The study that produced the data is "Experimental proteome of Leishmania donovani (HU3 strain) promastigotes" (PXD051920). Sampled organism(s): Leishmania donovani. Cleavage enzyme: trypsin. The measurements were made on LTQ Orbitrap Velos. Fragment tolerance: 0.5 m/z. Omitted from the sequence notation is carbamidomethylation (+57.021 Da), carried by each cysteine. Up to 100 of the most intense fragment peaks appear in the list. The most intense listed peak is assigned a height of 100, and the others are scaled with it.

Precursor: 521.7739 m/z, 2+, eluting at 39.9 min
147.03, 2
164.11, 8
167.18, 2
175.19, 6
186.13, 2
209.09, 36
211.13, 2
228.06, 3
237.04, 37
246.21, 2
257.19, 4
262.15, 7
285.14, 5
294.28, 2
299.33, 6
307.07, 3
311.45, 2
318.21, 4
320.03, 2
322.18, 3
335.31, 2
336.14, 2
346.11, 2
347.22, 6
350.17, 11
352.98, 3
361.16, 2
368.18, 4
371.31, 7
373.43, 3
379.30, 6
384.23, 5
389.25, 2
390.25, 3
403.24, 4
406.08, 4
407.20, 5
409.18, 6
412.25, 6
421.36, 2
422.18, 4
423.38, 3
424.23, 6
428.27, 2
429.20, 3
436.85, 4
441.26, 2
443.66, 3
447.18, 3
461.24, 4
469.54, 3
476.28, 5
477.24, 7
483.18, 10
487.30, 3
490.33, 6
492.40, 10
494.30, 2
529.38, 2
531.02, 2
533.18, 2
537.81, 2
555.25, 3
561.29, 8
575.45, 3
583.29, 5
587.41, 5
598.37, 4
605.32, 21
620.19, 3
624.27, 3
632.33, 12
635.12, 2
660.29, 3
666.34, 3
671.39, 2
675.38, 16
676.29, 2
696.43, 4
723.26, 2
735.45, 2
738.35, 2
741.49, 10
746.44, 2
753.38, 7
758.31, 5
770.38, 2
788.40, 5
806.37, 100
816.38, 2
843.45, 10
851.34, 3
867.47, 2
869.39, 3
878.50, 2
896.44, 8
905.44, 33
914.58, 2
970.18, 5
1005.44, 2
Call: HVMTNLGE[+14.0157]K
Reliability: 0.90
Modified residues: methylation on E8
Precursor mass error: +5.3 ppm
Explained intensity: 45%
Bonds covered: 7 of 8
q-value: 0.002
Residues the ladder does not order: T4-N5
Fragment ions:
209.09: a2
237.04: b2
347.22: y3
350.17: b3-H2O
368.18: b3
583.29: b5
675.38: y6
676.29: y6 isotope
696.43: b6
753.38: b7
788.40: y7-H2O
806.37: y7
878.50: b8-H2O
896.44: b8
905.44: y8